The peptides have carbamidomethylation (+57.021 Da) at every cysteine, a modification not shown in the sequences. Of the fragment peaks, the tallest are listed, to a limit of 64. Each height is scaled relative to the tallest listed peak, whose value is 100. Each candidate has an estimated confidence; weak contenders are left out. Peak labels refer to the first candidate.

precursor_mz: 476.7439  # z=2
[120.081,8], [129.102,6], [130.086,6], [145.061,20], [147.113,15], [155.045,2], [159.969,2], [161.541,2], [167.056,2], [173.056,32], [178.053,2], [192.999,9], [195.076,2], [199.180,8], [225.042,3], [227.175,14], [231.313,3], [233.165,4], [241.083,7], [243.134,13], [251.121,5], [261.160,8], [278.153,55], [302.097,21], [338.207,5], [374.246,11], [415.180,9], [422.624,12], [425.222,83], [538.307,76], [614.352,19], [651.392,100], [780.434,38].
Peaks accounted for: 147.11 y1, 278.15 y2, 425.22 y3, 538.31 y4, 651.39 y5, 780.43 y6, 173.06 b1, 302.10 b2, 415.18 b3, 129.10 y1-H2O, 130.09 y1-NH3, 145.06 a1, 199.18 internal-LL-CO, 227.18 internal-LL, 233.17 internal-LF-CO, 243.13 internal-EL, 261.16 internal-LF, 374.25 internal-LLF, 120.08 immonium F
Matches:
- [Carbamyl]-EELLFMK [0.90]
PTMs: carbamylation on the N-terminus
Formula: C43H69N9O13S
Theoretical neutral mass: 951.4736 Da
Intensity explained: 88%
Bond coverage: 6 of 6
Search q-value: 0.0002
Protein: Keratin, type I cytoskeletal 18 (KRT18, P05783)
Location: 208-214
Taxon: Homo sapiens
Order not fixed by the main ion series: none

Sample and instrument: This one is from Homo sapiens. Recorded for this sample: clinical group: ovarian cancer metastasis; extract: ECM enrichment, urea solubilization, trypsin digest. The enzyme used for digestion was trypsin. Spectra from Q Exactive.